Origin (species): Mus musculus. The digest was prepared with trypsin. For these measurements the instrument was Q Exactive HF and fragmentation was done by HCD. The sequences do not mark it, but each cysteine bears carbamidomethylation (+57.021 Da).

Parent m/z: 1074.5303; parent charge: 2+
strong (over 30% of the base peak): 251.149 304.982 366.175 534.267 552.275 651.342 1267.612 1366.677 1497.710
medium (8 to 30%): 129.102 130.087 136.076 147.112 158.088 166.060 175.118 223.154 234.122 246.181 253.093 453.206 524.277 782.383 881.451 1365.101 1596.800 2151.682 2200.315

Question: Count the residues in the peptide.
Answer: The peptide has 19 residues.

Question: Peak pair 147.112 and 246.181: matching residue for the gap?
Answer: Taking the difference yields 99.069, in agreement with valine (V), residue mass 99.068.

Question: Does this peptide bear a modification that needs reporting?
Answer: No modifications to list.

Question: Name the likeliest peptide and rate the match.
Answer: LHDSVVMVTQESDNSFLVK
Reliability: high

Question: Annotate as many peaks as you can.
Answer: 147.112 -> y1 +K, 246.181 -> y2 +V, 1267.612 -> y11, 1366.677 -> y12 +V, 1497.710 -> y13 +M, 1596.800 -> y14 +V, 251.149 -> b2 +LH, 366.175 -> b3 +D, 453.206 -> b4 +S, 552.275 -> b5 +V, 651.342 -> b6 +V, 782.383 -> b7 +M, 881.451 -> b8 +V, 129.102 -> y1-H2O, 130.087 -> y1-NH3, 534.267 -> b5-H2O, 223.154 -> a2, 524.277 -> a5, 253.093 -> HD internal

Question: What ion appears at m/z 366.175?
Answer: The peak at m/z 366.175 is the ion b3, which here means the first 3 residues (LHD), charge 1+.

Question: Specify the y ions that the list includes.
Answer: y1, y2, y11, y12, y13 and y14.

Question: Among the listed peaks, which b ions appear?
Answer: b2, b3, b4, b5, b6, b7 and b8.

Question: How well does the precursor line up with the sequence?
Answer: m/z (calc) = 1074.5357; error = -5.0 ppm.